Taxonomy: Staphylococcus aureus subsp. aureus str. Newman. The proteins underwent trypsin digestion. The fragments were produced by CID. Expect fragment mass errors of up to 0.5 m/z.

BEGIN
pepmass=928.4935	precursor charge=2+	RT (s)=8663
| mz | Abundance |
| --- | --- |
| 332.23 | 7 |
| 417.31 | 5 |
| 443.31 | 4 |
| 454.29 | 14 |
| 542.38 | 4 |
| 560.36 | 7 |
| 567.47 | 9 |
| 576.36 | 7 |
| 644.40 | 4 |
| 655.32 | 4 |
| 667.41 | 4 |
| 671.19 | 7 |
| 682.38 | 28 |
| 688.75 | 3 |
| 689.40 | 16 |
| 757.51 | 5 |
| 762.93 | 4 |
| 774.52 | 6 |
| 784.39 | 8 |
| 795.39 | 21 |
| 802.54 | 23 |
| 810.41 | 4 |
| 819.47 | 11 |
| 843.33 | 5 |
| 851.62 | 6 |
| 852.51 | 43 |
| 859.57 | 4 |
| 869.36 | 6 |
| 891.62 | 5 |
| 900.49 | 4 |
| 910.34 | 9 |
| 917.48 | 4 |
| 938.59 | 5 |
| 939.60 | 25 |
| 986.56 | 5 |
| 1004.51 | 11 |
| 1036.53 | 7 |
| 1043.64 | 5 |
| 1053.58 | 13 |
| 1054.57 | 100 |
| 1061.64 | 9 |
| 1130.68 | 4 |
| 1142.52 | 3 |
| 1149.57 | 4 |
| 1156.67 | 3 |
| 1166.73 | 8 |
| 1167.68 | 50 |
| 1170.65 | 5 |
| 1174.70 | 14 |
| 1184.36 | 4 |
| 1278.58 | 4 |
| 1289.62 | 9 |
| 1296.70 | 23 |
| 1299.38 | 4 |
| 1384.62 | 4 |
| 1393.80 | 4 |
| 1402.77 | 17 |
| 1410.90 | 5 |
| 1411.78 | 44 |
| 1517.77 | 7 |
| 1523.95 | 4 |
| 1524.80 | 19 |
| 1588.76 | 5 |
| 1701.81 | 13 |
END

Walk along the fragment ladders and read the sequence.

Precursor neutral mass is 1854.972 Da (m/z 928.4935, charge state 2+).

y series (read from the C-terminus; start 19.018, water plus a proton):
y(n) 454.29: +435.27 = an unassigned stretch
y(n) 567.47: +113.18 = L/I
y(n) 682.38: +114.91 = D
y(n) 795.39: +113.01 = L/I
y(n) 852.51: +57.12 = G
y(n) 939.60: +87.09 = S
y(n) 1054.57: +114.97 = D
y(n) 1167.68: +113.11 = L/I
y(n) 1296.70: +129.02 = E
y(n) 1411.78: +115.08 = D
y(n) 1524.80: +113.02 = L/I
MH+ minus the last y ion: 331.18 = an unassigned stretch

b ladder as read from the N-terminus, with a proton (1.007) as the base:
b(n) 332.23: +331.22 = an unassigned stretch
b(n) 560.36: +228.13 = a gap that may be D + L/I, or E + V, or M + P, or N + N (this step gives no order)
b(n) 689.40: +129.04 = E
b(n) 802.54: +113.14 = L/I
b(n) 917.48: +114.94 = D
b(n) 1004.51: +87.03 = S
b(n) 1061.64: +57.13 = G
b(n) 1174.70: +113.06 = L/I
b(n) 1289.62: +114.92 = D
b(n) 1402.77: +113.15 = L/I
b(n) 1517.77: +115.00 = D
b(n) 1588.76: +70.99 = A
b(n) 1701.81: +113.05 = L/I
Delta (MH+ - H2O - last b): 136.16 = an unassigned stretch

Reading, N- to C-terminus: {331.22}LDELDSGLDLDAL{136.16} (unresolved stretches are given as masses). I and L are not distinguished.

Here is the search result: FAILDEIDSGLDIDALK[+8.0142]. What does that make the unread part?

331.22: FAI, 331.190 by calculation
136.16: K[+8.0142], 136.109 by calculation
Whole peptide: calculated 1854.971 Da, measured 1854.972.

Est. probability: 99%
Fragment matches:
  332.23 b3
  417.31 a4
  454.29 y4
  542.38 b5-H2O
  560.36 b5
  567.47 y5
  682.38 y6
  689.40 b6
  762.93 y14²⁺
  774.52 a7
  784.39 b7-H2O
  795.39 y7
  802.54 b7
  819.47 y15²⁺
  852.51 y8
  900.49 b8-NH3
  917.48 b8
  939.60 y9
  986.56 b9-H2O
  1004.51 b9
  1036.53 y10-H2O
  1043.64 b10-H2O
  1054.57 y10
  1061.64 b10
  1149.57 y11-H2O
  1156.67 b11-H2O
  1167.68 y11
  1174.70 b11
  1289.62 b12
  1296.70 y12
  1384.62 b13-H2O
  1393.80 y13-H2O
  1402.77 b13
  1411.78 y13
  1517.77 b14
  1524.80 y14
  1588.76 b15
  1701.81 b16